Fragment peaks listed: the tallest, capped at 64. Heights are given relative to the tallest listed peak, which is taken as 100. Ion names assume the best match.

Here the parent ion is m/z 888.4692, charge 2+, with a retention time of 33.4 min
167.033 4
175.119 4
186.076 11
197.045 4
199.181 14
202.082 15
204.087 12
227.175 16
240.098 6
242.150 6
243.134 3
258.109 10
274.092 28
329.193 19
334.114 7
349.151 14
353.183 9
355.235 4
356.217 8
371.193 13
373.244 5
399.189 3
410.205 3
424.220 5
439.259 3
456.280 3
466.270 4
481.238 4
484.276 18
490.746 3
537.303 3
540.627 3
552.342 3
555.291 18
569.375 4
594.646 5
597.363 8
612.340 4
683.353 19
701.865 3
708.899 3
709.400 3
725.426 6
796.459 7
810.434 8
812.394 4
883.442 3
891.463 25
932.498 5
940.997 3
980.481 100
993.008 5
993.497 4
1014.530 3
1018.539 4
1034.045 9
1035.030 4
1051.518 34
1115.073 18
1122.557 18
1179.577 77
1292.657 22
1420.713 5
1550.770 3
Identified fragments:
m/z 175.119: y1
m/z 329.193: y3
m/z 555.291: y5
m/z 683.353: y7
m/z 812.394: y8
m/z 883.442: y9
m/z 980.481: y10
m/z 490.746: y10++
m/z 1051.518: y11
m/z 1122.557: y12
m/z 1179.577: y13
m/z 1292.657: y14
m/z 1420.713: y15
m/z 227.175: b2
m/z 356.217: b3
m/z 484.276: b4
m/z 597.363: b5
m/z 725.426: b7
m/z 796.459: b8
m/z 701.865: y15-H2O++
m/z 466.270: b4-H2O
m/z 199.181: a2
m/z 456.280: a4
m/z 240.098: int. EQ-H2O
m/z 242.150: int. QL
m/z 243.134: int. LE
m/z 258.109: int. EQ
m/z 353.183: int. LEQ-H2O
m/z 371.193: int. LEQ
Best hit: LLEQLGAAPAEGAPEPGR 99%
Modified residues: none
Precursor error: +1.4 ppm
Share of listed intensity explained: 66%
Backbone bonds with an ion: 13 of 17
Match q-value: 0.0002
Neutral mass: 1774.924 Da
Stretches of unproven order: G12-A13, P14-E15, P16-G17

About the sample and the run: Sampled organism(s): Equus caballus. Experimental condition: material: seminal plasma. The proteins underwent trypsin digestion. These are HCD spectra acquired on Q Exactive HF.